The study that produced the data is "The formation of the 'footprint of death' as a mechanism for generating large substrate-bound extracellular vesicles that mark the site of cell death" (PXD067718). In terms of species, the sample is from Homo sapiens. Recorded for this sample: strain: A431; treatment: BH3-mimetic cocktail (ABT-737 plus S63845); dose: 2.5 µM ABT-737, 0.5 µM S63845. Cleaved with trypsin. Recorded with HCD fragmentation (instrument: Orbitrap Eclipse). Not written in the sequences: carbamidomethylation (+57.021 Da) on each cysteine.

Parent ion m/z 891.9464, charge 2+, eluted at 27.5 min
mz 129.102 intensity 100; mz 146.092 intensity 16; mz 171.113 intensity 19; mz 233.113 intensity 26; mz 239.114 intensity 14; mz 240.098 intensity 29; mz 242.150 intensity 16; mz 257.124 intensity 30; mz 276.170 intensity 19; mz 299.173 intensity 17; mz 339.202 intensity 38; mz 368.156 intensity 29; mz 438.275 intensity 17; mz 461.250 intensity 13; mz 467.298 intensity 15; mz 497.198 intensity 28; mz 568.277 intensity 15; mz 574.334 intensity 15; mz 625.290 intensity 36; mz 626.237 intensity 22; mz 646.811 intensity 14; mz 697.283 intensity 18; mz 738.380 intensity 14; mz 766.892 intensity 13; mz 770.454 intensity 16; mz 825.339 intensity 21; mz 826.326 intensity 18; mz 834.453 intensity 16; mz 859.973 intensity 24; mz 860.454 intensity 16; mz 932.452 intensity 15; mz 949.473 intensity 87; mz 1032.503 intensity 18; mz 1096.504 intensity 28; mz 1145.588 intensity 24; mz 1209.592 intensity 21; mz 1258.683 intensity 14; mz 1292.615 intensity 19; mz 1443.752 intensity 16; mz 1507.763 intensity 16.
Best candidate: QQQEEAEKPLQVAAVD
Certainty: 0.60
Precursor neutral mass: 1781.878 Da
Ion assignments: {"y2": 233.113, "b2-H2O": 239.114, "b2-NH3": 240.098, "internal-VAA": 242.150, "b2": 257.124, "internal-QVA": 299.173, "internal-PLQ": 339.202, "b3-NH3": 368.156, "internal-KPLQ": 467.298, "b4-NH3": 497.198, "b5-NH3": 626.237, "b11-NH3²⁺": 646.811, "b6-NH3": 697.283, "b14-H2O²⁺": 766.892, "b7-H2O": 825.339, "b7-NH3": 826.326, "b11-NH3": 1292.615}